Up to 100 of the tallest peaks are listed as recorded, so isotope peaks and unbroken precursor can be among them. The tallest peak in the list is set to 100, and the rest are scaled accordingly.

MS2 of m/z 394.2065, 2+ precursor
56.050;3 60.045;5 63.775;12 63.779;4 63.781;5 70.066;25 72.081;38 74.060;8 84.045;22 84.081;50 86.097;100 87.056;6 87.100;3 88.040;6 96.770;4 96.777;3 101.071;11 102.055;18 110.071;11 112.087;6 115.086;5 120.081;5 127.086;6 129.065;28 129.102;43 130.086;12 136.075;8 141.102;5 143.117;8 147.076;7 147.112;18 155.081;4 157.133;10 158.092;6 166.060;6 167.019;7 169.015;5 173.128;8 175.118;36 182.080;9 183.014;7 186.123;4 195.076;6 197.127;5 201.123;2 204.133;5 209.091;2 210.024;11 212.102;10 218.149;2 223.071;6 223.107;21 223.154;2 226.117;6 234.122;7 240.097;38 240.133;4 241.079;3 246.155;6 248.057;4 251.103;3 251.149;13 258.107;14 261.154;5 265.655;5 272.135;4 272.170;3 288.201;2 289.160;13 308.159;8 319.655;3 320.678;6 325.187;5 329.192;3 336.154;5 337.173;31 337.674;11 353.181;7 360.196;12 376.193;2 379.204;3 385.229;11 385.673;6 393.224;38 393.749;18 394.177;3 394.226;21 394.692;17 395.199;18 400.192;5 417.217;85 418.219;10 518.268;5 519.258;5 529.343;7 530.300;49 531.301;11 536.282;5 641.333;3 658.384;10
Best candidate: EQLGANR
Probability correct: 98%
Modifications: none
Calculated mass: 786.3984 Da
Precursor mass error: +0.0 ppm
Bond coverage: 5 of 6
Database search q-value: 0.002
Precursor neutral mass: 786.398 Da
Order not shown by the fragments: E1-Q2
What each peak is: 86.097 is imm. L/I; 417.217 is y4; 530.300 is y5; 240.097 is b2-H2O; 175.118 is y1; 84.045 is imm. E-H2O; 102.055 is a1; 258.107 is b2; 289.160 is y2; 360.196 is y3; 101.071 is imm. Q; 531.301 is y5 13C; 418.219 is y4 13C; 353.181 is b3-H2O; 87.056 is imm. N; 112.087 is imm. R-NH3; 158.092 is y1-NH3; 400.192 is y4-NH3; 265.655 is y5^2; 272.135 is y2-NH3; 641.333 is y6-NH3; 87.100 is imm. L/I 13C; 241.079 is b2-NH3

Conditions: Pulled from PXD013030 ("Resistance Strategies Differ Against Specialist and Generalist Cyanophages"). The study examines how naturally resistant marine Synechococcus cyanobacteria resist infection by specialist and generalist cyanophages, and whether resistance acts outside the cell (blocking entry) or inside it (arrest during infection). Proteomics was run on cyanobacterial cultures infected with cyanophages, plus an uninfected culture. The sample: organism: Synechococcus; treatment: cyanophage infection. The digestion used trypsin. The spectra come from Q Exactive, and fragmentation was by HCD.